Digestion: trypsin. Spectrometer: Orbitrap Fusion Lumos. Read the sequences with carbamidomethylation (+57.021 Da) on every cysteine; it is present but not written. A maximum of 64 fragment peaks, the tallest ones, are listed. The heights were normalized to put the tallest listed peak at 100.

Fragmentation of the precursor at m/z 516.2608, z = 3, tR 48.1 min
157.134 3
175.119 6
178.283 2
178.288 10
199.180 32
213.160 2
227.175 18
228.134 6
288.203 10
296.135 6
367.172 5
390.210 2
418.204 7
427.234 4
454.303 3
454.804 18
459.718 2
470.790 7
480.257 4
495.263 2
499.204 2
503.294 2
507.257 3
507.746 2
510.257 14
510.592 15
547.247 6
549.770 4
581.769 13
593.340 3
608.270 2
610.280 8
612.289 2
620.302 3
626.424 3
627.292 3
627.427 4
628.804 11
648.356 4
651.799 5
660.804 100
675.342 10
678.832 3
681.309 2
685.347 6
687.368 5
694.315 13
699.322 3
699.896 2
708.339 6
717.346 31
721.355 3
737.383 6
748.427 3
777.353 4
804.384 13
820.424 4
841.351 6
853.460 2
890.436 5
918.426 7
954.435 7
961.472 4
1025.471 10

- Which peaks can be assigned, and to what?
  175.119 = y1 | 199.180 = a2 | 227.175 = b2 | 296.135 = internal TGH | 367.172 = internal TGHA | 418.204 = y3 | 427.234 = b8²⁺ | 510.257 = prec-H2O³⁺ | 510.592 = prec-H2O³⁺ M+1 | 547.247 = y4 | 549.770 = y9-CH4SO²⁺ | 581.769 = y9²⁺ | 593.340 = b6 | 610.280 = y10²⁺ | 628.804 = y11-CH4SO²⁺ | 651.799 = y11-H2O²⁺ | 660.804 = y11²⁺ | 685.347 = y12-CH4SO²⁺ | 694.315 = y5 | 708.339 = y12-H2O²⁺ | 717.346 = y12²⁺ | 777.353 = y6-CH4SO | 841.351 = y6 | 853.460 = b8 | 890.436 = y7-CH4SO | 954.435 = y7 | 961.472 = y8-CH4SO | 1025.471 = y8

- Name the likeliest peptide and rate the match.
  1. ILTGHALM(+15.99)FEQDR (99%)

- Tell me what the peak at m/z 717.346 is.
  m/z 717.346 corresponds to y12²⁺, i.e. the last 12 residues (LTGHALMFEQDR), charge 2+.

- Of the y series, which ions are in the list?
  y1, y3, y4, y5, y6, y7, y8, y9, y10, y11 and y12.